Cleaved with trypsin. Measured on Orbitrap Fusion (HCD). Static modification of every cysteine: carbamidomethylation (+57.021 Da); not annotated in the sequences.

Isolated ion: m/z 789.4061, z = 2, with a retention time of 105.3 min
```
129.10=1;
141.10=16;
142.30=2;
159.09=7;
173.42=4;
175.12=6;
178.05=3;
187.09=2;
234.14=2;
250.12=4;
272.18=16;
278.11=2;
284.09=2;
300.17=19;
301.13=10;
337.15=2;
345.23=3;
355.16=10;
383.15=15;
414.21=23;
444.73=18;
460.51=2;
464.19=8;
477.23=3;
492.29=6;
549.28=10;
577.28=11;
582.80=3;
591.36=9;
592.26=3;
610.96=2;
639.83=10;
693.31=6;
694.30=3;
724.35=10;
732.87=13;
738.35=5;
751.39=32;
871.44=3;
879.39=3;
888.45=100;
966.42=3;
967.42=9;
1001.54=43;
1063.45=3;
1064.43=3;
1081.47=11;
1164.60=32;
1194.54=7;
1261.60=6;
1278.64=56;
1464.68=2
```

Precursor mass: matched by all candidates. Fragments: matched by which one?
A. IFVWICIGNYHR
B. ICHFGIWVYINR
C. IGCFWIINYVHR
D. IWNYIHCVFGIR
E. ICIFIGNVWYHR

Pick D, IWNYIHCVFGIR. Matched b and y ions by option: 2 for A, 2 for B, 2 for C, 16 for D and 2 for E.

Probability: 99%
Peaks accounted for: imm(W) 159.09, y1+ 175.12, NY-CO internal 250.12, a2+ 272.18, NY internal 278.11, b2+ 300.17, WN internal 301.13, y3+ 345.23, b3+ 414.21, y7++ 444.73, WNY internal 464.19, y4+ 492.29, a4+ 549.28, b4+ 577.28, y9++ 582.80, y5+ 591.36, y10++ 639.83, y11-NH3++ 724.35, y11++ 732.87, y6+ 751.39, y7+ 888.45, y8+ 1001.54, y9+ 1164.60, y10-NH3+ 1261.60, y10+ 1278.64